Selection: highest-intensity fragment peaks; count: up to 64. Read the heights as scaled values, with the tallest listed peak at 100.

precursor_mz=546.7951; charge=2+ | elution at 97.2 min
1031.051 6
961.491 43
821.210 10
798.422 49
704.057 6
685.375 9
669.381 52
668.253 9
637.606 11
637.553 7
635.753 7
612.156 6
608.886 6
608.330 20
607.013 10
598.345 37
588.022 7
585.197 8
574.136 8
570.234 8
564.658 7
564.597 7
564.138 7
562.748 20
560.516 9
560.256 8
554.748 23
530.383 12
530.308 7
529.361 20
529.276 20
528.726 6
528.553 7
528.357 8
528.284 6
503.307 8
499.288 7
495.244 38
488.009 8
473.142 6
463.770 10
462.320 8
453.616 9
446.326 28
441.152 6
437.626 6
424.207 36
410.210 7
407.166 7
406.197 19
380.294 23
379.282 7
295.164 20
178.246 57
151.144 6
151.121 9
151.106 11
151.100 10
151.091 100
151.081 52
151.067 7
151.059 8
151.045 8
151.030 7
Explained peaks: 295.164: y2 +YL, 424.207: y3 +E, 495.244: y4 +A, 608.330: y5 +I, 598.345: b5, 669.381: b6 +A, 798.422: b7 +E, 961.491: b8 +Y, 406.197: y3-H2O
Match: EEIIIAEYL
Match confidence: high
Modifications: none
Monoisotopic mass: 1091.5750 Da
Mass error: +0.6 ppm
Backbone bonds with an ion: 5 of 8
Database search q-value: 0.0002
Protein match: NEDD8 ultimate buster 1 (NUB1, Q9Y5A7)
Species: Homo sapiens
Observed mass: 1091.576 Da
Order not shown by the fragments: E1-I4

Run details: Biological source: Homo sapiens. Immunopeptidome study searching for HLA class I ligands derived from upstream open reading frames (uORFs) in malignant and benign tissues to find tumor-associated antigens. This deposit holds only benign CD34-enriched hematopoietic progenitor cells from five donors, each measured in 3 to 5 technical replicate injections. The sample: material: CD34-enriched hematopoietic progenitor cells from mobilized blood; clinical group: benign (no hematological malignancy); extract: HLA class I peptides (W6/32 immunoaffinity); method: nano-LC-MS/MS, Orbitrap Fusion Lumos, CID, positive. No protease step here; the peptides were measured undigested. Acquired with CID fragmentation.